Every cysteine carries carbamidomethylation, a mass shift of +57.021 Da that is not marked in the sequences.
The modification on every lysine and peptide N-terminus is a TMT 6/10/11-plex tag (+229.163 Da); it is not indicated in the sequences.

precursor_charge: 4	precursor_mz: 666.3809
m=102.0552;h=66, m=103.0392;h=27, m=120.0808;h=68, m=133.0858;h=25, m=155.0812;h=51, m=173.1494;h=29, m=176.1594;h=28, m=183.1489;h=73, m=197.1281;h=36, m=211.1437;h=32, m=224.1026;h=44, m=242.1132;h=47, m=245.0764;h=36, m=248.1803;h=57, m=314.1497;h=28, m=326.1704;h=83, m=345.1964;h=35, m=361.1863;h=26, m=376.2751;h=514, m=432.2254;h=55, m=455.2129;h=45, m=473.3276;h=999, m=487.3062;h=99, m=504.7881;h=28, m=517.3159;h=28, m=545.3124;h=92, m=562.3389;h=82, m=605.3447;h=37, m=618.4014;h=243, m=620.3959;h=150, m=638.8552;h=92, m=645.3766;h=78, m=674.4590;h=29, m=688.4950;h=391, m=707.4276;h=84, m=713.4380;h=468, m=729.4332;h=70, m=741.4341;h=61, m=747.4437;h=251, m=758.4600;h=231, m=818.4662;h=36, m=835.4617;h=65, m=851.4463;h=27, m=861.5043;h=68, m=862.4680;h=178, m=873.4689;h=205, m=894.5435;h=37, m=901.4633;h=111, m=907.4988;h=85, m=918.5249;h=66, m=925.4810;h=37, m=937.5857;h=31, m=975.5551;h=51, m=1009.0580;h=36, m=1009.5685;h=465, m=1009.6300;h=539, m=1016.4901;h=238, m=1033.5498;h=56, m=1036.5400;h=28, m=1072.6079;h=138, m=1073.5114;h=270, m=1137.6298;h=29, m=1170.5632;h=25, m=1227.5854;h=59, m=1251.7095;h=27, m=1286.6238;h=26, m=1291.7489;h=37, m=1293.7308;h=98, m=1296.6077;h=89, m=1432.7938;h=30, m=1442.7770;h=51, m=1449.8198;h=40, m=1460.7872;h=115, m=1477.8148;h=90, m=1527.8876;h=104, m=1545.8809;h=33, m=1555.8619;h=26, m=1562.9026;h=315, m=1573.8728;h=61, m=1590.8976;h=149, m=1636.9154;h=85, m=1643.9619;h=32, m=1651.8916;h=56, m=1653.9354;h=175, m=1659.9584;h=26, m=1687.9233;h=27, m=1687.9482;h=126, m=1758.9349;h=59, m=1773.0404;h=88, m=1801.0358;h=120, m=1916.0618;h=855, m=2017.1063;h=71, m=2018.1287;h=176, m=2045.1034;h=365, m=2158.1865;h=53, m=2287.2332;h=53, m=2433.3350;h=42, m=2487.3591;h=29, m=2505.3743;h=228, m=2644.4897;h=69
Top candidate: SKGYDQRPSIPLDEIEK (99%)
Mods: only the fixed ones
Molecular formula: C110[13C]12H199N26[15N]3O36
Calculated mass: 2661.4946 Da
Share of listed intensity explained: 45%
Bond coverage: 13 of 16
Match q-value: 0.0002
Measured neutral mass: 2661.494 Da
Order not shown by the fragments: S1-K2, G3-Y4, P8-S9
What each peak is:
| m/z | ion |
|---|---|
| 102.0552 | Imm-E |
| 326.1704 | int. PLD |
| 376.2751 | y1 |
| 455.2129 | int. PLDE |
| 487.3062 | y2-H2O |
| 618.4014 | y3 |
| 638.8552 | b7-NH3(2+) |
| 674.4590 | b2 |
| 729.4332 | y4-H2O |
| 747.4437 | y4 |
| 818.4662 | y12-H2O(2+) |
| 862.4680 | y5 |
| 894.5435 | b4 |
| 975.5551 | y6 |
| 1009.5685 | b5 |
| 1072.6079 | y7 |
| 1137.6298 | b6 |
| 1293.7308 | b7 |
| 1449.8198 | a9 |
| 1460.7872 | b9-NH3 |
| 1477.8148 | b9 |
| 1562.9026 | a10 |
| 1573.8728 | b10-NH3 |
| 1590.8976 | b10 |
| 1636.9154 | y12-NH3 |
| 1653.9354 | y12 |
| 1659.9584 | a11 |
| 1687.9482 | b11 |
| 1773.0404 | a12 |
| 1801.0358 | b12 |
| 1916.0618 | b13 |
| 2017.1063 | a14 |
| 2045.1034 | b14 |
| 2158.1865 | b15 |
| 2287.2332 | b16 |

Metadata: Origin (species): Staphylococcus aureus. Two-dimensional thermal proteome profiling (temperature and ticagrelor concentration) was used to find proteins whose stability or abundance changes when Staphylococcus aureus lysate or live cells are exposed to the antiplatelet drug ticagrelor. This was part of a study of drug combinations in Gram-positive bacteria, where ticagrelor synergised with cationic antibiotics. Conditions of this sample: tmt mix: ticagrelor doses and temperatures (2D thermal proteome profiling). The peptides come from proteins digested with trypsin. MS instrument: Q Exactive.